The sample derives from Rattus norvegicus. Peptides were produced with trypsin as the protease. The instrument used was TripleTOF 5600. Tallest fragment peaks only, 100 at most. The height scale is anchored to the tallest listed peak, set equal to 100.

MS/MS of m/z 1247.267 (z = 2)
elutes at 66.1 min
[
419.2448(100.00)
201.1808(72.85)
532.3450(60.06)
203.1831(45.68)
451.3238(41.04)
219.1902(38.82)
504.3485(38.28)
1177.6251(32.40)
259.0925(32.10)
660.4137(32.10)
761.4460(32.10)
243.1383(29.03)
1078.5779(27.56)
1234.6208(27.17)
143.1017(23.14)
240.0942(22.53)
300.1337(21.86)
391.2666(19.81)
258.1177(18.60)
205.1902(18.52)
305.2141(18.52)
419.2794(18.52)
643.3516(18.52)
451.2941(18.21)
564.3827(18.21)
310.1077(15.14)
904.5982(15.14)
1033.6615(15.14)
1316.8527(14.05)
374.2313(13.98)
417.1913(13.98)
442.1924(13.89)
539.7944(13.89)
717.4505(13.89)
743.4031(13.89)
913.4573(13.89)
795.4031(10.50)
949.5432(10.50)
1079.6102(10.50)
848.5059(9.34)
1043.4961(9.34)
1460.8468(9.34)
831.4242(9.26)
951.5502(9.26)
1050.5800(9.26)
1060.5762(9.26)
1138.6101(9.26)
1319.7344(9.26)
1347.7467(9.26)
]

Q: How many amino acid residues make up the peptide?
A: The peptide is 17 residues long.

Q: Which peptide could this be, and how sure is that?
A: [+304.2054]-NLQTSTEVGLIEQVLLK[+304.2054]
Assignment confidence: 99%

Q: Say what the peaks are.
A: 532.3450 b2, 451.3238 y1, 504.3485 a2, 1177.6251 b8, 660.4137 b3, 761.4460 b4, 1078.5779 b7, 391.2666 a1, 305.2141 whole tag, 904.5982 y5, 1033.6615 y6, 1316.8527 y9, 949.5432 b6, 1460.8468 b11, 1050.5800 a7, 1060.5762 b7-H2O, 1347.7467 b10

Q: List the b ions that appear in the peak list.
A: b2, b3, b4, b6, b7, b8, b10 and b11.

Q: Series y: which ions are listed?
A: y1, y5, y6 and y9.

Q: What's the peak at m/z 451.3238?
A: Ion: y1. m/z: 451.3238. Corresponds to the last residue (K), charge 1+.

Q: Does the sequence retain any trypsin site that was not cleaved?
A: There are none.